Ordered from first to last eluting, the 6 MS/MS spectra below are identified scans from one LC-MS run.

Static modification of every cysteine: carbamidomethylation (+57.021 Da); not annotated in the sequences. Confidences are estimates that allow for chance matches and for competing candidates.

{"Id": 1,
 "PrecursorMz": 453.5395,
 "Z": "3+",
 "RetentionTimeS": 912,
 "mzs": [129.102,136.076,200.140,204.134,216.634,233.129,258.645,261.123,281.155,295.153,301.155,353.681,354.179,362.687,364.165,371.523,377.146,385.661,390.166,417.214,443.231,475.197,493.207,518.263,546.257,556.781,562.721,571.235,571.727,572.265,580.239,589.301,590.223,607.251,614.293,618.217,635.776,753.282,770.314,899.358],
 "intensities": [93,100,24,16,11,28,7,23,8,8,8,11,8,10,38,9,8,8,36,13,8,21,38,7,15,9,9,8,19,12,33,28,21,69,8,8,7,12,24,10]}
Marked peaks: y1-H2O 129.102, immonium Y 136.076, b2 200.140, y2 204.134, internal PY-CO 233.129, internal PY 261.123, b5++ 295.153, y3 364.165, y6-NH3++ 377.146, y6++ 385.661, internal PYE 390.166, b4-NH3 443.231, y4-H2O 475.197, y4 493.207, internal KPYE 518.263, y9-H2O++ 571.235, y9-NH3++ 571.727, y9++ 580.239, b5 589.301, y5-NH3 590.223, y5 607.251, y10-NH3++ 635.776, y6-NH3 753.282, y6 770.314, y7 899.358
Hits: {"AKPYEYNECGK": 0.99}
Explained intensity: 82%
Order taken from the database: A1-K2, P3-Y4, G10-K11

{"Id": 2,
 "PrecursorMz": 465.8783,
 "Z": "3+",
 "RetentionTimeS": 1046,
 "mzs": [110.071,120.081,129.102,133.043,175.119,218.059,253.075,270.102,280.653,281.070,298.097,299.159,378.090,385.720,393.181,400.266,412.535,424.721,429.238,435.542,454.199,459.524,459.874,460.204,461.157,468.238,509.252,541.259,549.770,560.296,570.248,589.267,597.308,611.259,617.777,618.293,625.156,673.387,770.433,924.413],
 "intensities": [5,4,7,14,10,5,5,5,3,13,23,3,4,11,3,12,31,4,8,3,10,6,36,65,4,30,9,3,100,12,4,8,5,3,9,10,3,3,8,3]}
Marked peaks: immonium H 110.071, immonium F 120.081, a1 133.043, y1 175.119, a2 270.102, b2 298.097, y5-NH3++ 299.159, y10+++ 412.535, y7++ 424.721, precursor-H2O+++ 459.874, precursor-NH3+++ 460.204, b3 461.157, y8++ 468.238, y9-NH3++ 541.259, y9++ 549.770, y5-NH3 597.308, b10++ 611.259, y10++ 618.293
Hits: {"CHYSSFPRADR": 0.99}
Explained intensity: 70%
Order taken from the database: S5-D10

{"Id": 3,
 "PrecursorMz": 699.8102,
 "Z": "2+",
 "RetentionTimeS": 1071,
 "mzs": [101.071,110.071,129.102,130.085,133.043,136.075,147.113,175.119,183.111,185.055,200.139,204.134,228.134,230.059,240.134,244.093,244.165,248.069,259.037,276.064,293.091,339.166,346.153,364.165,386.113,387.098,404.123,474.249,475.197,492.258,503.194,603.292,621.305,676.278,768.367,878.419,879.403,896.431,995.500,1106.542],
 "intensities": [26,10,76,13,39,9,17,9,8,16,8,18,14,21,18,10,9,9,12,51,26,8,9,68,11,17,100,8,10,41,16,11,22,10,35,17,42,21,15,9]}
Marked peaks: immonium Q 101.071, y1-H2O 129.102, y1-NH3 130.085, a1 133.043, y1 147.113, internal QV-CO 200.139, y2 204.134, internal QV 228.134, internal DQ 244.093, a2 248.069, b2 276.064, y3-H2O 346.153, y3 364.165, b3-H2O 386.113, b3-NH3 387.098, b3 404.123, y4-H2O 474.249, a4 475.197, y4 492.258, b4 503.194, y5-H2O 603.292, y5 621.305, y6 768.367, y7-H2O 878.419, y7-NH3 879.403, y7 896.431, y8 995.500, y9-NH3 1106.542
Hits: {"CDQVQFEKCGK": 0.99}
Explained intensity: 83%
Order taken from the database: C1-D2

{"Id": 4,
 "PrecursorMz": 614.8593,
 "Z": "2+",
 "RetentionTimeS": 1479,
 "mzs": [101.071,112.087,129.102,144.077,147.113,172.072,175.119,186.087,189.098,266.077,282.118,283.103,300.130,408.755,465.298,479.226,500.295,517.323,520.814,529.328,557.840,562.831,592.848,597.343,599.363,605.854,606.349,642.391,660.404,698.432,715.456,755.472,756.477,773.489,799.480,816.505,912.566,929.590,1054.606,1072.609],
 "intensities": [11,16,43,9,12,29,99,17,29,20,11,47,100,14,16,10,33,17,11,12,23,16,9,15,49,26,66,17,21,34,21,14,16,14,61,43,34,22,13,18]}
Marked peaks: immonium Q 101.071, immonium R-NH3 112.087, a2 144.077, b2 172.072, y1 175.119, internal GQ 186.087, b3-H2O 282.118, b3-NH3 283.103, b3 300.130, y7++ 408.755, y8++ 465.298, y4-NH3 500.295, y4 517.323, y9-NH3++ 520.814, y9++ 529.328, y10++ 557.840, y5-NH3 599.363, precursor-H2O++ 605.854, precursor-NH3++ 606.349, y6-NH3 698.432, y6 715.456, y7-NH3 799.480, y7 816.505, y8-NH3 912.566, y8 929.590, b10 1054.606
Hits: {"NGQLTVVSVRR": 0.99}
Explained intensity: 77%
Order taken from the database: S8-R10

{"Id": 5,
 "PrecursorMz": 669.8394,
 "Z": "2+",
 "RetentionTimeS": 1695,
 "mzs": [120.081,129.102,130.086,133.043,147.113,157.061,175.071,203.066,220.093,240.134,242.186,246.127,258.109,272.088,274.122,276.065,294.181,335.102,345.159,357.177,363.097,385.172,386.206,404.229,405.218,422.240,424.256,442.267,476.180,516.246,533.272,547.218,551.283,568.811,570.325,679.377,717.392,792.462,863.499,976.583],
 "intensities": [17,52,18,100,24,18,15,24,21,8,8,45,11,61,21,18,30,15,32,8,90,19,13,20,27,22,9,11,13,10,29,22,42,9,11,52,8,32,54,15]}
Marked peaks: immonium F 120.081, y1-H2O 129.102, y1-NH3 130.086, immonium C(cam) 133.043, y1 147.113, a2 175.071, b2 203.066, internal IK 242.186, internal CL-CO 246.127, internal EQ 258.109, internal CL 274.122, internal DC 276.065, y2 294.181, a3 335.102, internal CLA 345.159, b3 363.097, internal KEQ 386.206, y3-H2O 404.229, y3-NH3 405.218, y3 422.240, internal AIKE 442.267, b4 476.180, y4-H2O 533.272, b5 547.218, y4 551.283, y9++ 568.811, y5 679.377, y6 792.462, y7 863.499, y8 976.583
Hits: {"SDCLAIKEQFK": 0.99}
Explained intensity: 83%
Order taken from the database: S1-D2

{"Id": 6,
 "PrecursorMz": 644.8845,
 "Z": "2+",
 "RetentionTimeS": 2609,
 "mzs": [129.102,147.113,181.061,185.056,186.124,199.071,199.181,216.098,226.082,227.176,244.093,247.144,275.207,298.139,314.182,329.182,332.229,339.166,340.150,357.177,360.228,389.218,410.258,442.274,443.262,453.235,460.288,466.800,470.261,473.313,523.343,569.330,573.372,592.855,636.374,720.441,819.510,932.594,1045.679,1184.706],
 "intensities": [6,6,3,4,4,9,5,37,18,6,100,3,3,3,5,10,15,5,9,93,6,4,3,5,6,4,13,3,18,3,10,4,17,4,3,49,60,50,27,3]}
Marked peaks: y1-H2O 129.102, y1 147.113, internal GK 186.124, internal LL-CO 199.181, a2 216.098, b2-H2O 226.082, internal LL 227.176, b2 244.093, internal VF 247.144, y2 275.207, internal QGK 314.182, a3 329.182, y3 332.229, b3-H2O 339.166, b3-NH3 340.150, b3 357.177, internal LVF 360.228, internal FLQ 389.218, y7++ 410.258, y4-H2O 442.274, y4-NH3 443.262, b4-NH3 453.235, y4 460.288, y8++ 466.800, b4 470.261, internal LLVF 473.313, y9++ 523.343, b5 569.330, y5 573.372, precursor-NH3++ 636.374, y6 720.441, y7 819.510, y8 932.594, y9 1045.679
Hits: {"NELLVFLQGKK": 0.99}
Explained intensity: 96%
Order taken from the database: N1-E2

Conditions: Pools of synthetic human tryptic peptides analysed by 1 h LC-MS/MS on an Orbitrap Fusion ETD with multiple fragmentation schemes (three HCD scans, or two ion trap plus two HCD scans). The sample: run type: standard. The data were collected using HCD fragmentation. The peptides are synthetic standards.